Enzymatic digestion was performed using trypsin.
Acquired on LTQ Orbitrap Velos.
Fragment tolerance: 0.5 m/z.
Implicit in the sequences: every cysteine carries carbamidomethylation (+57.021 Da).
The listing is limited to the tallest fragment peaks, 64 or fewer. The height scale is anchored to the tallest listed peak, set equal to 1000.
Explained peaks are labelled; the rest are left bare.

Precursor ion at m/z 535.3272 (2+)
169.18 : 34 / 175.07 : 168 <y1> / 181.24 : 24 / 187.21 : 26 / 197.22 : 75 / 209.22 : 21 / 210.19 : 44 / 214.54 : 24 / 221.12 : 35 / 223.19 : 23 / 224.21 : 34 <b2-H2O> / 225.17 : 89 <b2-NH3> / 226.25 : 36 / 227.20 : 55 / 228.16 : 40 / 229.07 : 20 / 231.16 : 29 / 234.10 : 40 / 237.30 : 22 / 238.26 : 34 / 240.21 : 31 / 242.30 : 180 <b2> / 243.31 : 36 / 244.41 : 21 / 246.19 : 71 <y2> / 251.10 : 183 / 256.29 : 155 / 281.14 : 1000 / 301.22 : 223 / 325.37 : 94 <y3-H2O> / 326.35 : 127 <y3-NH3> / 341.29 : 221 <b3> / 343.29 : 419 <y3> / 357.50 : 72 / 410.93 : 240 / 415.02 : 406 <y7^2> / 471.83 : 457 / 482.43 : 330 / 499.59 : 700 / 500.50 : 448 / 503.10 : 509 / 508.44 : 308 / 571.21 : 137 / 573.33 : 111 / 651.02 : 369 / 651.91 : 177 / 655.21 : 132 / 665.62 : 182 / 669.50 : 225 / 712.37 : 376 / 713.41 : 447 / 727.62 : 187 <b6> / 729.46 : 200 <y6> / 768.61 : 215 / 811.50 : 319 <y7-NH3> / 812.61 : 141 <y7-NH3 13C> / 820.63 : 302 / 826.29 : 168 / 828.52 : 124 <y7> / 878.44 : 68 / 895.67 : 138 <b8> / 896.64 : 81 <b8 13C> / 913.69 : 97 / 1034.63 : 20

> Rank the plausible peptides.
- LKVTERPAR (0.99)

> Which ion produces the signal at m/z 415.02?
m/z 415.02 is labelled y7^2, which refers to the last 7 residues (VTERPAR), charge 2+.